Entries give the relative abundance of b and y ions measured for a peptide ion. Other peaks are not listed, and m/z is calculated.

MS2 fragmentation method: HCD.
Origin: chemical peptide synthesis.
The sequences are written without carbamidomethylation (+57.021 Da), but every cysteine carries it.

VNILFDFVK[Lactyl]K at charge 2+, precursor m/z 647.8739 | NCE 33
147.113	7	y1
214.119	100	b2
327.203	30	b3
347.229	46	y2
440.287	2	b4
446.297	11	y3
593.366	16	y4
708.393	20	y5
855.461	45	y6
968.545	35	y7
1081.629	14	y8
1195.672	4	y9

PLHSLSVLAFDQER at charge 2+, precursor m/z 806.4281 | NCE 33
175.119	44	y1
211.144	6	b2
348.203	30	b3
432.220	53	y3
435.235	20	b4
547.247	8	y4
635.351	9	b6
694.315	15	y5
701.360	49	y12^2
765.353	38	y6
878.437	48	y7
977.505	21	y8
1064.537	89	y9
1177.621	60	y10
1264.653	100	y11
1401.712	8	y12

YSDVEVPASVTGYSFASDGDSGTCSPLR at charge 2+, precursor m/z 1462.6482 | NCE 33
175.119	23	y1
251.103	15	b2
366.130	88	b3
385.256	19	y3
465.198	38	b4
472.288	12	y4
594.241	81	b5
632.318	10	y5
693.309	22	b6
790.388	15	y7
877.420	96	y8
992.447	9	y9
1049.468	100	y10
1116.497	13	y22^2
1164.495	15	y11
1251.527	44	y12
1322.564	45	y13
1469.633	23	y14
1556.665	41	y15
1719.728	12	y16
1776.749	18	y17
1877.797	26	y18

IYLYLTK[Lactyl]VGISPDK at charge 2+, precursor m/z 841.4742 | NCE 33
147.113	13	y1
262.140	7	y2
277.155	100	b2
359.193	37	y3
390.239	29	b3
446.225	44	y4
458.261	1	y8^2
553.302	5	b4
559.309	6	y5
616.330	37	y6
715.398	26	y7
915.515	14	y8
1016.562	38	y9
1129.646	29	y10
1292.710	29	y11
1405.794	17	y12
1568.857	2	y13

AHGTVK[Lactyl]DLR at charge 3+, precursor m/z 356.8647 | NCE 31
133.566	2	b3^2
144.605	1	y2^2
175.119	45	y1
209.103	69	b2
233.624	1	b5^2
266.125	10	b3
288.203	86	y2
302.177	17	y4^2
333.682	1	b6^2
351.711	1	y5^2
367.172	23	b4
403.230	100	y3
466.241	25	b5
603.346	29	y4
666.357	2	b6
702.414	1	y5
781.384	1	b7

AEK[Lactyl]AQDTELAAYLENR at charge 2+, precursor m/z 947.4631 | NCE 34
175.119	97	y1
289.162	32	y2
401.203	100	b3
472.240	22	b4
531.289	36	y4
694.352	52	y5
765.389	58	y6
836.426	56	y7
949.510	65	y8
1179.600	68	y10
1294.627	79	y11
1422.686	71	y12
1493.723	79	y13

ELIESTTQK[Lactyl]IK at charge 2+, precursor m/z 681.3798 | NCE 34
147.113	23	y1
243.134	100	b2
260.197	7	y2
356.218	11	b3
460.313	28	y3
588.372	12	y4
689.419	26	y5
774.388	3	b7
790.467	20	y6
877.499	87	y7
1006.542	85	y8
1119.626	35	y9